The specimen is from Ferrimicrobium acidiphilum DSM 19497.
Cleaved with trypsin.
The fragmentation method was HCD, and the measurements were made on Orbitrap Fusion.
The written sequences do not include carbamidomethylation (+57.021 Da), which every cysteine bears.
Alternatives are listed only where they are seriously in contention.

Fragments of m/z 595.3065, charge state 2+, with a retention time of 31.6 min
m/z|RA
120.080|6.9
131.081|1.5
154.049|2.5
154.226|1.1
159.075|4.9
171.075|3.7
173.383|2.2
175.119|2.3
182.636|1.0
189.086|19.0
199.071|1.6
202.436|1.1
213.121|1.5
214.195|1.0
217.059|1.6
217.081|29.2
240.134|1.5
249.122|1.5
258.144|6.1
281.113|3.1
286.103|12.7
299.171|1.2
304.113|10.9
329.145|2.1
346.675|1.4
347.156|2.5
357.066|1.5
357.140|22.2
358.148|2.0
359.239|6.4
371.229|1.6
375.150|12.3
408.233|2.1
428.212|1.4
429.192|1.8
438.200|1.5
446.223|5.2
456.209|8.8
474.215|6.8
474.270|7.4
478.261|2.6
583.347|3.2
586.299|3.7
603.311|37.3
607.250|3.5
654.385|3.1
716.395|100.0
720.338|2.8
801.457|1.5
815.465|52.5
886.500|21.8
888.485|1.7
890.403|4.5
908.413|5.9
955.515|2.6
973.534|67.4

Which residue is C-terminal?
Arginine (R).

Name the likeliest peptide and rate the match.
SESAVIEDALR [99%]

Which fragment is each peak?
y1: 175.119
y3: 359.239
y4: 474.270
y5: 603.311
y6: 716.395
y7: 815.465
y7 2+: 408.233
y8: 886.500
y9: 973.534
b2: 217.081
b3: 304.113
b4: 375.150
b5: 474.215
y9-H2O: 955.515
y9-H2O 2+: 478.261
b2-H2O: 199.071
b3-H2O: 286.103
b4-H2O: 357.140
b5-H2O: 456.209
a2: 189.086
a4: 347.156
a5: 446.223
p-H2O 2+: 586.299
internal SA-CO: 131.081
internal SA: 159.075
internal SAV-H2O: 240.134
internal SAV: 258.144
internal SAVI: 371.229

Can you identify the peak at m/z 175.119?
The peak at m/z 175.119 belongs to y1, i.e. the last residue (R), charge 1+.

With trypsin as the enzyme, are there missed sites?
Count: 0.